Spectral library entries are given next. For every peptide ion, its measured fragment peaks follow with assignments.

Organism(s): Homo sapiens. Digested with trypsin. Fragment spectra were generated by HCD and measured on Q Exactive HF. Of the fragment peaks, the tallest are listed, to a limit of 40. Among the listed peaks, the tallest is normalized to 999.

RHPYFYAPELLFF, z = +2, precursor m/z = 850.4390
120.081 999 imm F
129.102 177
136.076 75 imm Y
139.098 50
166.086 139 y1
199.108 78 int. PE-CO
199.181 50 int. LL-CO
210.025 54
227.103 519 int. PE
227.176 57 int. LL
233.165 209 int. LF-CO
261.160 126 int. LF
294.167 154 b2
298.140 92 int. APE
304.020 54
313.155 481 y2
340.187 529 int. PEL
418.713 48
425.276 50
432.711 106 b6²⁺
453.271 102 int. PELL
468.230 260 b7²⁺
516.756 100 b8²⁺
554.284 86 b4
567.281 111
581.278 804 b9²⁺
623.821 88
637.820 297 b10²⁺
694.362 79 b11²⁺
701.352 112 b5
836.418 59 a6
864.415 232 b6
907.459 175 a7
935.452 956 b7
1133.550 52 a9
1161.548 682 b9
1246.634 75 a10
1274.632 455 b10
1359.722 367 a11
1387.717 312 b11
Probability correct: 99%